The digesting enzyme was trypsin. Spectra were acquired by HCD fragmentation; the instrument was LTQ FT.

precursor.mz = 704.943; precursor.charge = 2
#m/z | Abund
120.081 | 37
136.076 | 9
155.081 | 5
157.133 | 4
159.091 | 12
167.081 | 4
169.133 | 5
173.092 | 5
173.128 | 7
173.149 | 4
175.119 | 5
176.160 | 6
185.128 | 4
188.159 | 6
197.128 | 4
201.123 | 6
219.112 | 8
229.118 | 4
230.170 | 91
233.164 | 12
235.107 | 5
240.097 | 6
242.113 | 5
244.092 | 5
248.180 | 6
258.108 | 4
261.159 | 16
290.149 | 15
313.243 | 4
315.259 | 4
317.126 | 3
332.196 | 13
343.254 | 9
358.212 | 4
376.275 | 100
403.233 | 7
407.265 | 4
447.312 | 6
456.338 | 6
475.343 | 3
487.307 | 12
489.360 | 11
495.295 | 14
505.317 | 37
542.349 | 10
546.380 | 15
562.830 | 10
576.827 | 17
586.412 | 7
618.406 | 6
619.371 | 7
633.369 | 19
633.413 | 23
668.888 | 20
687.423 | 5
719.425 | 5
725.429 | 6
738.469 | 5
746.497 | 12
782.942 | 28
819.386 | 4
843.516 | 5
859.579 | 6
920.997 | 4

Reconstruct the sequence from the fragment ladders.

Precursor record: m/z 704.943 | charge 2+ | neutral mass 1407.871 Da.

Beginning at water plus a proton (19.018), read the y ions from the C-terminus:
y1 376.275: +357.257 = K(+229.16)
y2 489.360: +113.085 = L/I
y3 546.380: +57.020 = G
y4 633.413: +87.033 = S
y5 746.497: +113.084 = L/I
y6 859.579: +113.082 = L/I
The gap from the last y ion to the whole peptide (MH+) is 549.30, which corresponds to a stretch that the mass alone does not identify

b ladder as read from the N-terminus, with a proton (1.007) as the base:
b2 261.159: +260.152 = a mass that would fit F + L/I
b3 332.196: +71.037 = A
b4 403.233: +71.037 = A

The complement of y 859.579 lies 147.07 from b 403.233: F

What the steps support is [gap 260.152]AAFLLSGLK(+229.16); they leave the rest open. Leu and Ile weigh the same, so both are written L.

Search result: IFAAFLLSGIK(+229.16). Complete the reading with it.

260.152 = IF (calculated 260.152)
Calculated mass 1407.869 Da; observed 1407.871 Da.

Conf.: 99%
Peak labels:
ion	m/z
F immonium	120.081
intact tag	230.170
a2	233.164
b2	261.159
int(FAA)	290.149
b3	332.196
y1	376.275
b4	403.233
y2	489.360
y3	546.380
y4	633.413
y5	746.497
y6	859.579